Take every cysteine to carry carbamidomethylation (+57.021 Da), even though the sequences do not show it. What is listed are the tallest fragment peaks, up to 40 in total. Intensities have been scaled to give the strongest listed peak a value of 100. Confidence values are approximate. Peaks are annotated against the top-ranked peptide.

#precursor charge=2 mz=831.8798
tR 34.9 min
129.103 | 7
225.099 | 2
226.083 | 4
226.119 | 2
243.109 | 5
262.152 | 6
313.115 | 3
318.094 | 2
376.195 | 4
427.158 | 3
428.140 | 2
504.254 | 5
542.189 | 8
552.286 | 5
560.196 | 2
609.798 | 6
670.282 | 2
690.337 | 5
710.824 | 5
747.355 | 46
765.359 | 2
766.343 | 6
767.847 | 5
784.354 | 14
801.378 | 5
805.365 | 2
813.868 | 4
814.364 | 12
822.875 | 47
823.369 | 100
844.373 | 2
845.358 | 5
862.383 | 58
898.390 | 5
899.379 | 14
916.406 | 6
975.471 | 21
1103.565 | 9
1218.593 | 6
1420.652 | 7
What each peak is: 262.152 [y(2) +SR]; 376.195 [y(3) +N]; 504.254 [y(4) +Q]; 690.337 [y(5) +W]; 747.355 [y(6) +G]; 862.383 [y(7) +N[Deamidated]]; 975.471 [y(8) +L]; 1103.565 [y(9) +K]; 552.286 [y(9)++]; 1218.593 [y(10) +D]; 609.798 [y(10)++]; 1420.652 [y(12) +SD]; 710.824 [y(12)++]; 767.847 [y(13)++ +N]; 243.109 [b(2) +QN]; 560.196 [b(5) +SDD]; 801.378 [b(7) +KL]; 916.406 [b(8) +N[Deamidated]]; 844.373 [y(7)-H2O]; 845.358 [y(7)-NH3]; 225.099 [b(2)-H2O]; 226.083 [b(2)-NH3]; 313.115 [b(3)-NH3]; 427.158 [b(4)-H2O]; 428.140 [b(4)-NH3]; 542.189 [b(5)-H2O]; 670.282 [b(6)-H2O]; 784.354 [b(7)-NH3]; 898.390 [b(8)-H2O]; 899.379 [b(8)-NH3]; 822.875 [precursor-H2O++]; 823.369 [precursor-NH3++]; 318.094 [int. SDD]
Candidate sequences:
1. QNSDDKLN[Deamidated]GWQNSR (secure)
PTMs: deamidation on N8
Precursor mass error: +3.4 ppm
Observed mass: 1661.745 Da

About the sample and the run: organism=Homo sapiens. Protein digestion was performed with trypsin. The fragmentation method was HCD.